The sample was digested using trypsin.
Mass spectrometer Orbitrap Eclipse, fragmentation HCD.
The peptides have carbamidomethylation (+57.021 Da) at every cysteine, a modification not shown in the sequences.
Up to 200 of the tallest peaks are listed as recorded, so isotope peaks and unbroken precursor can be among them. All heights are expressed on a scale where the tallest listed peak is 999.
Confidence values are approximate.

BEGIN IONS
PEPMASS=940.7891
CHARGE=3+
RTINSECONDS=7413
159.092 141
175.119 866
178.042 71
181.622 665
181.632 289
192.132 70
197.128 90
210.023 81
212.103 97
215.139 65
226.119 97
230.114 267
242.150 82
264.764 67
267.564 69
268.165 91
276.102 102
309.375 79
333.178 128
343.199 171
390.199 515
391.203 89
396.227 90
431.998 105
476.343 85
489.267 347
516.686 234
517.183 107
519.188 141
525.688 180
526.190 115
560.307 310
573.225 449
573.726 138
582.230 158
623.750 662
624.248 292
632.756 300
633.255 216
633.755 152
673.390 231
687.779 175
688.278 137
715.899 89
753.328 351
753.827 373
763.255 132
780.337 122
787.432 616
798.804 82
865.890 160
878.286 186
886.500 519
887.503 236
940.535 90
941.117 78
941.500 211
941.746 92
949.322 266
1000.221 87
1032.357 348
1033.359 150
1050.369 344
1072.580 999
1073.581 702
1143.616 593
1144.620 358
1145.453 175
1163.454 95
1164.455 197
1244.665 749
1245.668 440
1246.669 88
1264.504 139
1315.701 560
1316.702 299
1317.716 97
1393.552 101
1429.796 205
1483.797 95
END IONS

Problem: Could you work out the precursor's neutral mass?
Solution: It comes to 2819.345 Da, via (m/z − 1.00728) × 3.

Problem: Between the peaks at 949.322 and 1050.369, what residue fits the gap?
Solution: They sit 101.047 apart, and that matches threonine (T) (residue mass 101.048).

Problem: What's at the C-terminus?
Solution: Lysine, symbol K.

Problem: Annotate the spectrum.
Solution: 333.178 y3, 390.199 y4, 489.267 y5, 560.307 y6, 673.390 y7, 787.432 y8, 886.500 y9, 1072.580 y10, 1143.616 y11, 1244.665 y12, 1315.701 y13, 276.102 b2, 519.188 b4, 763.255 b6, 878.286 b7, 949.322 b8, 1050.369 b9, 1163.454 b10, 1264.504 b11, 212.103 b2-CH4SO, 1032.357 b9-H2O, 1145.453 b10-H2O, 197.128 internal TL-H2O, 215.139 internal TL, 230.114 internal TQ, 242.150 internal QL, 343.199 internal LTQ, 159.092 W immonium, 391.203 y4 13C, 887.503 y9 13C, 1033.359 b9-H2O 13C, 1073.581 y10 13C, 1144.620 y11 13C, 1245.668 y12 13C, 1246.669 y12 13C2, 1316.702 y13 13C, 1317.716 y13 13C2

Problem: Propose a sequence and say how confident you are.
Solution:
#1 M[Oxidation]QDQDEDATLTQLATAWVNLAVGGEK (high)